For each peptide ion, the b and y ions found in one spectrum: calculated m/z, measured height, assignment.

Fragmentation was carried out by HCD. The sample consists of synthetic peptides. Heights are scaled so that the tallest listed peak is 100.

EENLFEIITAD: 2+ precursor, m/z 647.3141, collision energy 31
205.082/100 = y2
306.130/69 = y3
762.330/63 = b6
875.415/56 = b7
134.045/37 = y1
373.135/33 = b3
633.288/19 = b5
486.219/16 = b4
419.214/15 = y4

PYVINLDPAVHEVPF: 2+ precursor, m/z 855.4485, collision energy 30
263.139/100 = y2
261.123/68 = b2
360.192/57 = b3
674.848/36 = b12^2+
610.327/15 = b11^2+
1447.758/15 = b13
815.430/13 = b7
473.276/11 = b4
675.856/11 = y12^2+
724.383/11 = b13^2+
1348.690/10 = b12
895.467/9 = y8
700.403/8 = b6
1350.705/8 = y12
587.319/7 = b5
628.309/7 = y5
1449.774/7 = y13
166.086/6 = y1
1082.588/6 = b10
1237.621/6 = y11
362.207/5 = y3
1010.494/3 = y9
1219.647/3 = b11
725.390/2 = y13^2+
798.414/2 = y7
1123.578/2 = y10

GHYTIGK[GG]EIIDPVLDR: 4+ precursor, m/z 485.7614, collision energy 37
403.230/100 = y3
175.119/55 = y1
599.351/44 = y5
195.088/37 = b2
502.298/30 = y4
300.179/19 = y5^2+
358.151/19 = b3
459.199/18 = b4
290.146/13 = y2
572.283/8 = b5
629.304/8 = b6
500.746/7 = b8^2+
1000.485/6 = b8
714.378/5 = y6
436.225/4 = b7^2+
557.288/4 = b9^2+
871.442/4 = b7
684.878/3 = y11^2+
656.367/2 = y10^2+
671.344/2 = b11^2+
827.462/2 = y7
873.475/2 = y14^2+
1113.569/2 = b9

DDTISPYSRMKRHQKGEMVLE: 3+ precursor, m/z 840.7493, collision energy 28
261.145/100 = y2
332.109/89 = b3
1130.552/78 = b19^2+
148.060/56 = y1
864.953/56 = y14^2+
1038.527/56 = y17^2+
231.061/44 = b2
995.011/33 = y16^2+
1081.017/33 = b18^2+
922.465/22 = b15^2+
1015.497/22 = b17^2+
445.193/11 = b4
794.388/11 = b13^2+
858.418/11 = b14^2+
1095.070/11 = y18^2+
1187.094/11 = b20^2+

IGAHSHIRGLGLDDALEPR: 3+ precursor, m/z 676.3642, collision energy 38
272.172/100 = y2
824.942/58 = y15^2+
585.336/32 = y5
781.426/24 = y14^2+
175.119/21 = y1
700.362/20 = y6
957.501/15 = y18^2+
171.113/14 = b2
721.879/13 = b14^2+
712.896/12 = y13^2+
893.471/12 = y16^2+
815.389/10 = y7
1155.600/10 = y11
656.354/9 = y12^2+
757.397/9 = b15^2+
985.495/9 = y9
379.209/7 = b4
514.298/5 = y4
550.310/5 = b11^2+
928.473/5 = y8
401.214/4 = y3
603.300/4 = b6
664.365/4 = b13^2+
465.257/2 = b9^2+
466.241/2 = b5
928.990/2 = y17^2+
242.150/1 = b3
606.852/1 = b12^2+
813.939/1 = b16^2+
872.485/1 = b8

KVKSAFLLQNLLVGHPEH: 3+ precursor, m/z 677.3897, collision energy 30
788.405/100 = y7
382.172/97 = y3
675.321/94 = y6
576.253/69 = y5
156.077/62 = y1
565.340/61 = b10^2+
774.487/41 = b7
887.571/37 = b8
621.882/35 = b11^2+
1015.532/34 = y9
901.489/25 = y8
901.999/19 = y16^2+
678.424/17 = b12^2+
394.706/16 = y7^2+
661.403/15 = b6
519.231/13 = y4
1129.673/12 = b10
228.171/11 = b2
338.164/11 = y6^2+
444.289/11 = b8^2+
387.747/9 = b7^2+
1143.591/9 = y10
288.630/8 = y5^2+
451.248/8 = y8^2+
824.998/8 = b15^2+
356.266/6 = b3
514.335/6 = b5
572.299/6 = y10^2+
938.046/6 = b17^2+
951.533/6 = y17^2+
628.841/5 = y11^2+
727.958/5 = b13^2+
837.952/4 = y15^2+
1242.757/4 = b11
260.119/3 = y4^2+
285.119/3 = y2
756.469/3 = b14^2+
1355.841/3 = b12

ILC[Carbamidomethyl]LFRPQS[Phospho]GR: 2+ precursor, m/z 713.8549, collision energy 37
387.206/100 = b3
175.119/85 = y1
227.175/61 = b2
232.140/56 = y2
803.460/51 = b6
1028.571/17 = b8
900.512/13 = b7

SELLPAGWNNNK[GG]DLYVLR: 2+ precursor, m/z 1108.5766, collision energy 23
887.455/100 = y14^2+
330.166/18 = b3
943.997/15 = y15^2+
1773.903/14 = y14
443.250/9 = b4
1000.539/9 = y16^2+
1362.712/7 = y10
387.271/4 = y3
1605.813/4 = y12
175.119/3 = y1
288.203/3 = y2
663.419/3 = y5
854.441/3 = b8
1248.670/3 = y9
217.082/2 = b2
550.335/2 = y4
611.340/2 = b6
778.446/2 = y6
968.484/2 = b9
1134.627/2 = y8
1548.792/2 = y11
1553.734/2 = b13
803.410/1 = y12^2+

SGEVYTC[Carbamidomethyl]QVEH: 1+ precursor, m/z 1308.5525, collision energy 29
773.325/100 = y6
672.277/87 = y5
1024.440/84 = b9
925.372/76 = b8
936.388/72 = y7
1153.483/42 = b10
512.246/40 = y4
156.077/37 = y1
373.172/36 = b4
384.188/36 = y3
637.283/35 = b6
274.103/33 = b3
536.235/33 = b5
285.119/31 = y2
797.313/30 = b7
1035.456/25 = y8
1164.499/6 = y9
145.061/2 = b2

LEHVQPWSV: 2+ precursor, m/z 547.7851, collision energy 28
607.320/100 = b5
205.118/83 = y2
890.452/42 = b7
489.246/29 = b8^2+
118.086/28 = y1
488.250/28 = y4
479.261/26 = b4
380.193/22 = b3
977.484/17 = b8
704.373/16 = b6
445.730/12 = b7^2+
352.690/6 = b6^2+
391.198/4 = y3
243.134/2 = b2
304.164/1 = b5^2+
852.436/1 = y7

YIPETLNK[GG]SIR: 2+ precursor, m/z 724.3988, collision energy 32
586.325/100 = y9^2+
1171.643/87 = y9
945.548/60 = y7
731.416/25 = y5
1074.590/25 = y8
844.500/18 = y6
375.235/9 = y3
617.373/9 = y4
175.119/8 = y1
277.155/6 = b2
473.277/4 = y7^2+
288.203/3 = y2
537.799/2 = y8^2+
642.867/2 = y10^2+

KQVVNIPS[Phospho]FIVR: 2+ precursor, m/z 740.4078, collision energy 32
682.425/100 = b6
356.229/80 = b3
455.298/53 = b4
257.161/48 = b2
175.119/45 = y1
534.340/28 = y4
798.391/26 = y6
1223.655/24 = y10
569.341/22 = b5
1025.518/22 = y8
1124.586/21 = y9
274.187/18 = y2
387.271/13 = y3
911.475/9 = y7

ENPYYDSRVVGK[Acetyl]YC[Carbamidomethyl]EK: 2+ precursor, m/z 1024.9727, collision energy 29
903.430/100 = y14^2+
1024.513/37 = y8
826.376/29 = y6
599.249/24 = y4
436.186/20 = y3
1267.646/19 = y10
1223.569/18 = b10
960.451/13 = y15^2+
1450.696/12 = b12
244.093/11 = b2
276.155/5 = y2
925.445/5 = y7
1124.501/5 = b9
1613.759/5 = b13
634.327/4 = y10^2+
782.299/4 = b6
1382.673/4 = y11
1545.737/4 = y12
147.113/3 = y1